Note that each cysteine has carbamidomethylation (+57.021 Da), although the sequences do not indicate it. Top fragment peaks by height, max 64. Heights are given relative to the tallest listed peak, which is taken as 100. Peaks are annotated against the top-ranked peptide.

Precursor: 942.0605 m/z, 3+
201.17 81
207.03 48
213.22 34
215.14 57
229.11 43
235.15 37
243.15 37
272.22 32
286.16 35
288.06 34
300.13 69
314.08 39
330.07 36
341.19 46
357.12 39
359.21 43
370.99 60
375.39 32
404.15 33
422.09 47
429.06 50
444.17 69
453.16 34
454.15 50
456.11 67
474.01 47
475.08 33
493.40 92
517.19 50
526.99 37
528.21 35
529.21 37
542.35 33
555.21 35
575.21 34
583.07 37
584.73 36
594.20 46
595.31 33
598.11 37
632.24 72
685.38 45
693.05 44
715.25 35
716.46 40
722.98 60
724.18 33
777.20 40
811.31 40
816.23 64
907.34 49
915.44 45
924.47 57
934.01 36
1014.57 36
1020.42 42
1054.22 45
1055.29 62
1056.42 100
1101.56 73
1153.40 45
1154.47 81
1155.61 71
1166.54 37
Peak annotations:
422.09: y3
493.40: y4
594.20: y5
201.17: b2
314.08: b3
716.46: b12^2
1166.54: b20^2
286.16: a3
Peptide candidates:
1. AEIEMMDAYDYVVENDNVETACDK, 0.90
PTMs: only the fixed ones
Elemental formula: C117H178N28O47S3
Calculated mass: 2823.1561 Da
Explained intensity: 14%
Cleavages seen: 6 of 23
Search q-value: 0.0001
From protein: Guanylate kinase (gmk, O34328)
Observed mass: 2823.160 Da

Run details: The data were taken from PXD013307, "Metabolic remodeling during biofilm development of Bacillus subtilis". Source organism: Bacillus subtilis subsp. subtilis NCIB 3610 = ATCC 6051 = DSM 10. Conditions of this sample: strain: NCIB 3610; material: pellicle biofilm cells; time: 32 h. Digestion: trypsin. Acquired with HCD fragmentation. Fragment m/z values are accurate only to about 0.5.